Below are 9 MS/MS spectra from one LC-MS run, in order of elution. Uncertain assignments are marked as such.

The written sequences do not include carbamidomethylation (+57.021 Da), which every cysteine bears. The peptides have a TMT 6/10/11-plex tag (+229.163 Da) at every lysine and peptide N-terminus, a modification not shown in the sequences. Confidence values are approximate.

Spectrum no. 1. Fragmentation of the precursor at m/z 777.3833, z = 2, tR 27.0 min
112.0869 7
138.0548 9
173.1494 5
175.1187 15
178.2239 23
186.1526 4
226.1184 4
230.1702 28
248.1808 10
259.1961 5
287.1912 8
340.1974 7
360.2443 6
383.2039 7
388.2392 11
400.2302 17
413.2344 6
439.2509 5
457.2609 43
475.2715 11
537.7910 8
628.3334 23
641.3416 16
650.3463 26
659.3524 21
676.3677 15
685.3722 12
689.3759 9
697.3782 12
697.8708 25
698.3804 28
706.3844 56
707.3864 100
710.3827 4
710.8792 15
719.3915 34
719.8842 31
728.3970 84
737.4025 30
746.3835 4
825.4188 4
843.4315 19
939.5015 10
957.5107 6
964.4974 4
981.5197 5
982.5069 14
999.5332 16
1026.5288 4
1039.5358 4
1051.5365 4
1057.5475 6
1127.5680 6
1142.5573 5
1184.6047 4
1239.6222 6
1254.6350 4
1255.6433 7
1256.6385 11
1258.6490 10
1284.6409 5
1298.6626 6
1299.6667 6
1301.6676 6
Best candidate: GTS(ph)PSSATRPQR [0.55]; GTSPSSAT(ph)RPQR [0.35]; GTSPSS(ph)ATRPQR [0.05]
Localization is not certain.
Identified fragments (first sequence): 175.1187 y1; 400.2302 y3; 999.5332 y9; 287.1912 b1; 388.2392 b2; 383.2039 y3-NH3; 981.5197 y9-H2O; 982.5069 y9-NH3; 457.2609 b3-H3PO4; 641.3416 b5-H3PO4; 259.1961 a1; 360.2443 a2; 728.3970 prec-H3PO4^2; 112.0869 immonium R-NH3; 230.1702 whole tag

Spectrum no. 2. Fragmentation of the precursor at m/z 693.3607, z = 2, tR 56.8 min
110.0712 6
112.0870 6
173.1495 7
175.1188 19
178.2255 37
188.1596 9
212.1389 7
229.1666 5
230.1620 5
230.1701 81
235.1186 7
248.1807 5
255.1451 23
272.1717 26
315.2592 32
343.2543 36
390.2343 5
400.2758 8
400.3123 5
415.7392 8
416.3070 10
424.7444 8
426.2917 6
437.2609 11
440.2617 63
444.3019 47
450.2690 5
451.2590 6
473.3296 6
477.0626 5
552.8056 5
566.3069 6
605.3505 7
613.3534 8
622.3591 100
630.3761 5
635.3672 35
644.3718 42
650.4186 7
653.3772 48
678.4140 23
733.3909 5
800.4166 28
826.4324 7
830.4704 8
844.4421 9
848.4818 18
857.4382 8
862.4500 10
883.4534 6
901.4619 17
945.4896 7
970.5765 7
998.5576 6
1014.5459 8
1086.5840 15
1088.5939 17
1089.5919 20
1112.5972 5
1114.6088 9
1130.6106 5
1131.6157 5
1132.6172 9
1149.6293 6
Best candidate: ITPHTS(ph)PAPR [0.75]; ITPHT(ph)SPAPR [0.20]
Localization is not certain.
Identified fragments (first sequence): 175.1188 y1; 272.1717 y2; 440.2617 y4; 343.2543 b1; 444.3019 b2; 678.4140 b4; 390.2343 b5^2; 255.1451 y2-NH3; 844.4421 y8-H3PO4; 945.4896 y9-H3PO4; 426.2917 b2-H2O; 848.4818 b6-H3PO4; 424.7444 b6-H3PO4^2; 315.2592 a1; 416.3070 a2; 650.4186 a4; 644.3718 prec-H3PO4^2; 110.0712 immonium H; 112.0870 immonium R-NH3; 230.1701 whole tag

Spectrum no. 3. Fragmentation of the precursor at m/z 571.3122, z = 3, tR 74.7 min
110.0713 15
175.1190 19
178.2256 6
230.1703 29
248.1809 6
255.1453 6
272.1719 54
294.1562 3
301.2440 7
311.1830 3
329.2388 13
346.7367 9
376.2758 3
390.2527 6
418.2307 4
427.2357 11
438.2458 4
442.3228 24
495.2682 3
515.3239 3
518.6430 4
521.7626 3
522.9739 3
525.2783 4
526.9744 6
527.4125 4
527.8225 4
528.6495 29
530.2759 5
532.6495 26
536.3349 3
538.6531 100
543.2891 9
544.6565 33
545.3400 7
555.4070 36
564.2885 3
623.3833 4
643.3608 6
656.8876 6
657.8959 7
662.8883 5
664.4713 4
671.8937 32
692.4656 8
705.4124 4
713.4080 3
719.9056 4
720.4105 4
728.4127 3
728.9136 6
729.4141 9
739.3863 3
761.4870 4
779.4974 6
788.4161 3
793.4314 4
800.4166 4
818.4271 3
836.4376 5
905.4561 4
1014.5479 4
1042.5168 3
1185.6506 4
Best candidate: VLLHSPGRPSS(ph)PR [0.65]; VLLHS(ph)PGRPSSPR [0.35]
Localization is not certain.
Identified fragments (first sequence): 175.1190 y1; 272.1719 y2; 329.2388 b1; 442.3228 b2; 555.4070 b3; 692.4656 b4; 346.7367 b4^2; 779.4974 b5; 390.2527 b5^2; 545.3400 b8^2; 255.1453 y2-NH3; 525.2783 y5-H3PO4; 418.2307 y8-H3PO4^2; 530.2759 y10-H3PO4^2; 643.3608 y12-H3PO4^2; 761.4870 b5-H2O; 536.3349 b8-H2O^2; 671.8937 b11-H3PO4^2; 301.2440 a1; 527.4125 a3; 664.4713 a4; 538.6531 prec-H3PO4^3; 311.1830 int. PGR; 495.2682 int. PGRPS; 110.0713 immonium H; 230.1703 whole tag

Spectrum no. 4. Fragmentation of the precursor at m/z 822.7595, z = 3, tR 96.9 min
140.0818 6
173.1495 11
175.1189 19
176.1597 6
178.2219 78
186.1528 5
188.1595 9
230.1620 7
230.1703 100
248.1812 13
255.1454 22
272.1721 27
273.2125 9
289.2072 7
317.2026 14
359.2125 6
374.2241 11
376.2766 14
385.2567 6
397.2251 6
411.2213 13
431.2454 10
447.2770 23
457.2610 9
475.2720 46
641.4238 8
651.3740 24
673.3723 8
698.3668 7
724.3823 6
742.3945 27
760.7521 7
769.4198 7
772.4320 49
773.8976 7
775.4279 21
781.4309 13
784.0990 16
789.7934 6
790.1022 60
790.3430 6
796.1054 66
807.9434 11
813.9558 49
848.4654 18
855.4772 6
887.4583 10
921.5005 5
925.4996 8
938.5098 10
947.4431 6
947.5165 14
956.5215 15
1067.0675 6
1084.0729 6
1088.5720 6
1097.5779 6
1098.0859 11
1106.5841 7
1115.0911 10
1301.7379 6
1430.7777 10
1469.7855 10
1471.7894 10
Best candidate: SGTPTS(ph)PVEGKDGQTTLPR [0.99]
Identified fragments: 175.1189 y1; 272.1721 y2; 385.2567 y3; 772.4320 y7; 887.4583 y8; 1301.7379 y10; 651.3740 y10^2; 1430.7777 y11; 813.9558 y13^2; 317.2026 b1; 374.2241 b2; 475.2720 b3; 673.3723 b5; 255.1454 y2-NH3; 848.4654 y14-H3PO4^2; 947.5165 y16-H3PO4^2; 457.2610 b3-H2O; 742.3945 b6-H3PO4; 938.5098 b8-H3PO4; 289.2072 a1; 447.2770 a3; 790.1022 prec-H3PO4^3; 855.4772 int. PVEGKD; 230.1703 whole tag

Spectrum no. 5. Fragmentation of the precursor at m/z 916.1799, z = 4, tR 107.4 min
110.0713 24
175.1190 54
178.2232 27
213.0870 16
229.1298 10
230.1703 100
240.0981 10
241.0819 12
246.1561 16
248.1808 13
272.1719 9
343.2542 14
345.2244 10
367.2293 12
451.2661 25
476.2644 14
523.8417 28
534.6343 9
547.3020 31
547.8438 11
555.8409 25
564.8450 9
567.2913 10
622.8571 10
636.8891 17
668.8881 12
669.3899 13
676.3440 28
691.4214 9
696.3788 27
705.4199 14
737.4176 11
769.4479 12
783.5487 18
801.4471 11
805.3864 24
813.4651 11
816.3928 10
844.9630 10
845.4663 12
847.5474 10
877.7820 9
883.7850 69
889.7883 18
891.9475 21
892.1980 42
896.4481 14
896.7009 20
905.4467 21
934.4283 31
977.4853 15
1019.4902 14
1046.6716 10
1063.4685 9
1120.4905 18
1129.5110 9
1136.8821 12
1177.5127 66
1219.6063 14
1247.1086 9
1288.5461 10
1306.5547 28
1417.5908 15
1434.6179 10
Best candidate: LM(ox)KPPS(ph)PEHQSPDTQQEGGEEEEAMVAR [0.99]
Identified fragments: 175.1190 y1; 246.1561 y2; 345.2244 y3; 476.2644 y4; 547.3020 y5; 676.3440 y6; 805.3864 y7; 934.4283 y8; 1063.4685 y9; 1120.4905 y10; 1177.5127 y11; 1306.5547 y12; 1434.6179 y13; 343.2542 b1; 847.5474 b3; 567.2913 b10^3; 229.1298 y2-NH3; 1288.5461 y12-H2O; 1417.5908 y13-NH3; 783.5487 b3-CH4SO; 555.8409 b6-H3PO4^2; 668.8881 b8-H3PO4^2; 737.4176 b9-H3PO4^2; 801.4471 b10-H3PO4^2; 844.9630 b11-H3PO4^2; 213.0870 int. PD; 110.0713 immonium H; 230.1703 whole tag; 669.3899 b8-H3PO4^2 isotope; 845.4663 b11-H3PO4^2 isotope

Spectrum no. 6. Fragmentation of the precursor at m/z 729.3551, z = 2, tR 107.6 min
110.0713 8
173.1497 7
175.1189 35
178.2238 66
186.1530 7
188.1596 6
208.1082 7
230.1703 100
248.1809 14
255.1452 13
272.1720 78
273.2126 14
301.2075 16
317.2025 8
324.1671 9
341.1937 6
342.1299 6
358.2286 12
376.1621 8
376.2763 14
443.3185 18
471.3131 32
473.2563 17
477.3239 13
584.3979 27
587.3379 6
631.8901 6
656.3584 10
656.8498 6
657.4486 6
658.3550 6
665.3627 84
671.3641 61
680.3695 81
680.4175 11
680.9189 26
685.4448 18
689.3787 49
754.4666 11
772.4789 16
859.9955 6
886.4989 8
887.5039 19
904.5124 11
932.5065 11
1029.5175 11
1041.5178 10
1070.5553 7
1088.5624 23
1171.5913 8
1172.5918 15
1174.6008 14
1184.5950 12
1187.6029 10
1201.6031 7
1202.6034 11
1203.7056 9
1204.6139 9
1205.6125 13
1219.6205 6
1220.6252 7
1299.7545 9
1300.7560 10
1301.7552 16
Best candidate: AGLLTSCSS(ph)PR [0.98]
Identified fragments: 175.1189 y1; 272.1720 y2; 301.2075 b1; 358.2286 b2; 471.3131 b3; 584.3979 b4; 685.4448 b5; 772.4789 b6; 932.5065 b7; 255.1452 y2-NH3; 341.1937 y3-H3PO4; 754.4666 b6-H2O; 1088.5624 b9-H3PO4; 273.2126 a1; 443.3185 a3; 657.4486 a5; 904.5124 a7; 680.3695 prec-H3PO4^2; 230.1703 whole tag

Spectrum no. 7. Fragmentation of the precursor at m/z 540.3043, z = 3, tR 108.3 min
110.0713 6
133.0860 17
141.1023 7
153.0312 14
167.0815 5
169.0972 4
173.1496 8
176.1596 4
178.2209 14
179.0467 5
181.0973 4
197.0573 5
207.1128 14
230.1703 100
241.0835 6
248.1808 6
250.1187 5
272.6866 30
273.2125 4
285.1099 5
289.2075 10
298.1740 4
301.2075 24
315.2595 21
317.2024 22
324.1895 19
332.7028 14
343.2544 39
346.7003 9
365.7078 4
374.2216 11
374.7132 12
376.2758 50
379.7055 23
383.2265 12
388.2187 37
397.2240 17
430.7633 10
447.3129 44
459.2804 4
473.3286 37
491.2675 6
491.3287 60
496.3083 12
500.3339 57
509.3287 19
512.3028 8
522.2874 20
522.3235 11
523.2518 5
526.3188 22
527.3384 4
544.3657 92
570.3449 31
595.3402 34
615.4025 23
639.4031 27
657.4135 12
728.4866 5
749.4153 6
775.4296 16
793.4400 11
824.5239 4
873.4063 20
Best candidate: APQS(ph)PTLAPAK [0.99]
Identified fragments: 376.2758 y1; 447.3129 y2; 544.3657 y3; 272.6866 y3^2; 615.4025 y4; 728.4866 y5; 301.2075 b1; 526.3188 b3; 527.3384 y3-NH3; 595.3402 b4-H3PO4; 793.4400 b6-H3PO4; 873.4063 b6-H2O; 273.2125 a1; 383.2265 int. PTLA; 230.1703 whole tag

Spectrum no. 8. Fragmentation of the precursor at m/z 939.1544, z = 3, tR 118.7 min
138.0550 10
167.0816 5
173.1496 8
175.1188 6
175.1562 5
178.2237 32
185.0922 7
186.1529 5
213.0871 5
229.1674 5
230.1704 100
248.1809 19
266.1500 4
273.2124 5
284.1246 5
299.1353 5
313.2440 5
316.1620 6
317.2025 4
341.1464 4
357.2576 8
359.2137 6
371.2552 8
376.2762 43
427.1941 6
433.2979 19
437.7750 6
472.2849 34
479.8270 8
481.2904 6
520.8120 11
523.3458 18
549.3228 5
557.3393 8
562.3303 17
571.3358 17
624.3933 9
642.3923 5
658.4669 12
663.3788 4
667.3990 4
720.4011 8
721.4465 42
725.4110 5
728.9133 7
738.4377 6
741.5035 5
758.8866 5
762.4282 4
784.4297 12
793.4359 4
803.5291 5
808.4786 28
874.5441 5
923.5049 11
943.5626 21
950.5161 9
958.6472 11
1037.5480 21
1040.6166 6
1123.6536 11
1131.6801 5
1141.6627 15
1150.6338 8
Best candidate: EKTGS(ph)PTPSNQLNDSPTFK [0.95]
Identified fragments: 376.2762 y1; 523.3458 y2; 624.3933 y3; 721.4465 y4; 808.4786 y5; 923.5049 y6; 1037.5480 y7; 1150.6338 y8; 359.2137 b1; 874.5441 b4; 437.7750 b4^2; 943.5626 b5-H3PO4; 472.2849 b5-H3PO4^2; 1040.6166 b6-H3PO4; 520.8120 b6-H3PO4^2; 1141.6627 b7-H3PO4; 571.3358 b7-H3PO4^2; 663.3788 b9-H3PO4^2; 720.4011 b10-H3PO4^2; 784.4297 b11-H3PO4^2; 167.0816 int. PS-H2O; 185.0922 int. PS; 299.1353 int. PSN; 427.1941 int. PSNQ; 230.1704 whole tag

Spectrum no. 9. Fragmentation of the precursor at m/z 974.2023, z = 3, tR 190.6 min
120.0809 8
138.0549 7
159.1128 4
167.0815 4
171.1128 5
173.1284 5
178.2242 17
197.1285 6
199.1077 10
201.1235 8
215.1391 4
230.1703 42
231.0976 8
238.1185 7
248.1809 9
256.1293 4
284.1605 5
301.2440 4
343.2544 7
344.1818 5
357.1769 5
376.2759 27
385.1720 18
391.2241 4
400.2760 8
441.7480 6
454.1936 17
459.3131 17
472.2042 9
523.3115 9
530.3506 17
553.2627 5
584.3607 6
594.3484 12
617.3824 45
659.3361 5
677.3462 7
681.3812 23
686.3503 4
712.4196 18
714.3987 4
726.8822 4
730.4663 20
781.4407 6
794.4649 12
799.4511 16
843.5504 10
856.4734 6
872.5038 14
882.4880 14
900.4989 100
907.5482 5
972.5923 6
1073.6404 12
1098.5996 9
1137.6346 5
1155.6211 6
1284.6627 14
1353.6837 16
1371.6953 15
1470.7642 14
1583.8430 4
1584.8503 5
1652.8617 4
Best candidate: LGPSQSTPTGESVISITELISAM(ox)K [0.99]
Identified fragments: 376.2759 y1; 523.3115 y2; 594.3484 y3; 681.3812 y4; 794.4649 y5; 907.5482 y6; 1137.6346 y8; 343.2544 b1; 400.2760 b2; 584.3607 b4; 712.4196 b5; 799.4511 b6; 900.4989 b7; 1098.5996 b9; 1155.6211 b10; 1284.6627 b11; 1371.6953 b12; 1470.7642 b13; 1583.8430 b14; 459.3131 y2-CH4SO; 530.3506 y3-CH4SO; 617.3824 y4-CH4SO; 730.4663 y5-CH4SO; 843.5504 y6-CH4SO; 972.5923 y7-CH4SO; 1073.6404 y8-CH4SO; 781.4407 b6-H2O; 882.4880 b7-H2O; 1353.6837 b12-H2O; 1652.8617 b15-H2O; 872.5038 a7; 171.1128 int. TP-CO; 173.1284 int. IS-CO; 197.1285 int. IT-H2O; 199.1077 int. TP; 201.1235 int. IS; 215.1391 int. IT; 231.0976 int. TE; 238.1185 int. PTG-H2O; 256.1293 int. PTG; 344.1818 int. ITE; 357.1769 int. TPTG; 385.1720 int. PTGE; 472.2042 int. PTGES; 230.1703 whole tag; 1584.8503 b14 isotope

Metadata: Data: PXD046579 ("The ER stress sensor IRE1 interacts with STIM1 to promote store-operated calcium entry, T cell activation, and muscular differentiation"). The sample was obtained from Mus musculus. Protein cleavage by trypsin. Measured on Orbitrap Fusion Lumos (HCD).